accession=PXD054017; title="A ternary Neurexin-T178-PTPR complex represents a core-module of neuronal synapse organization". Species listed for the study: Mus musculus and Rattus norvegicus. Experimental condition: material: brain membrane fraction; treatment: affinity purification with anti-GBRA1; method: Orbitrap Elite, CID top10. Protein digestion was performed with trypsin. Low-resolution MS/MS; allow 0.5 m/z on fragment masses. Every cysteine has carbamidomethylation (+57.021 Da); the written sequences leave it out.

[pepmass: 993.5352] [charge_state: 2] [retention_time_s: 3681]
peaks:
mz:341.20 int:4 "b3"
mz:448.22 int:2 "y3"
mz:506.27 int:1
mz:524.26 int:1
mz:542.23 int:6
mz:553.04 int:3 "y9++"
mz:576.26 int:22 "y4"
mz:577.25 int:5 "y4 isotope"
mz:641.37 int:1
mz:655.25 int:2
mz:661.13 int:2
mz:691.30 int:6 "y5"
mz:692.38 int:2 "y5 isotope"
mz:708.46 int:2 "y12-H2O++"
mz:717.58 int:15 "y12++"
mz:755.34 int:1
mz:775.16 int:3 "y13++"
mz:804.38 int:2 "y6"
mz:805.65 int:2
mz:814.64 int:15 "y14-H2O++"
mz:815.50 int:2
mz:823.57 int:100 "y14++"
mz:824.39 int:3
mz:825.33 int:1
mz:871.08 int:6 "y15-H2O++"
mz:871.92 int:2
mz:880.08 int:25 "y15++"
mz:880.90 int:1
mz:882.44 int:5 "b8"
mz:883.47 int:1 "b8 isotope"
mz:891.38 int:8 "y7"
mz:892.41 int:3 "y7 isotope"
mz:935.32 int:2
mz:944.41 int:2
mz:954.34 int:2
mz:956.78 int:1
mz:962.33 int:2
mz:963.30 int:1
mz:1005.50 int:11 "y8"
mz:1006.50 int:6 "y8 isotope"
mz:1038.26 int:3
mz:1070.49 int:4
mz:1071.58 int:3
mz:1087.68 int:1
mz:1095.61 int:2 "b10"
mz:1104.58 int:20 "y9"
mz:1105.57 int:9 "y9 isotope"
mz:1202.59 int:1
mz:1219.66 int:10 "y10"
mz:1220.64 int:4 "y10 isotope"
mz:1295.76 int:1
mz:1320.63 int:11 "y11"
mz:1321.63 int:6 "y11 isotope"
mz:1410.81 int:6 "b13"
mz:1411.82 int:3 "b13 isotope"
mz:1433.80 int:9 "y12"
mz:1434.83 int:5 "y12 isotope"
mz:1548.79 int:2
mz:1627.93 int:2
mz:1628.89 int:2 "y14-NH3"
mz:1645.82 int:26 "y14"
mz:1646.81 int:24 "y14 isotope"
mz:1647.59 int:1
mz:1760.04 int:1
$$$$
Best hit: VKIPDLTDVNSIDKWSR
Certainty: very high
Modified residues: none; Molecular formula: C88H144N24O28; Theoretical neutral mass: 1985.0582 Da; Mass error: -1.2 ppm; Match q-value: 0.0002; Order taken from the database: V1-K2, W15-R17